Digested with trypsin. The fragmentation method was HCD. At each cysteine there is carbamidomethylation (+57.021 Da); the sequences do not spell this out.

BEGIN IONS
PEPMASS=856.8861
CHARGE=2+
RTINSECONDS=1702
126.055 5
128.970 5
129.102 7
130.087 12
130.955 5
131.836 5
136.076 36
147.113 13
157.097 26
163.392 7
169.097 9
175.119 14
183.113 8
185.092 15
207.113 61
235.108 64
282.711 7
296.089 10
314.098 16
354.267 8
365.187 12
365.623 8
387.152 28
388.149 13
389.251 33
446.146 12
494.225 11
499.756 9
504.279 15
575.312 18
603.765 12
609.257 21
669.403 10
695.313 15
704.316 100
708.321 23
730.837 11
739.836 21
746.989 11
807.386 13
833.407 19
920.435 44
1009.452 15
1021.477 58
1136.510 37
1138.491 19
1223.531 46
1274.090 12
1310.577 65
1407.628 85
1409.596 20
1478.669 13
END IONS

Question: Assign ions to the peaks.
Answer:
175.119 y1 +R
389.251 y3 +LT
504.279 y4 +D
575.312 y5 +A
833.407 y7 +EE
920.435 y8 +S
1021.477 y9 +T
1136.510 y10 +D
1223.531 y11 +S
1310.577 y12 +S
1407.628 y13 +P
704.316 y13²⁺
1478.669 y14 +A
739.836 y14²⁺
235.108 b2 +AY
603.765 y11-NH3²⁺
695.313 y13-H2O²⁺
730.837 y14-H2O²⁺
207.113 a2
157.097 PS-CO internal
169.097 AP internal
185.092 PS internal
387.152 PSSD internal
136.076 imm(Y)

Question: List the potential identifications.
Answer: AYAPSSDTSEEADLTR, probability 99%

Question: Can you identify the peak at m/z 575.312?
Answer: m/z 575.312 is y5: the last 5 residues (ADLTR), charge 1+.

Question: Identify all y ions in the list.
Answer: y1, y3, y4, y5, y7, y8, y9, y10, y11, y12, y13 and y14.

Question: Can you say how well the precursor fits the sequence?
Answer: Since the calculated m/z is 856.8841, the error works out to +2.3 ppm.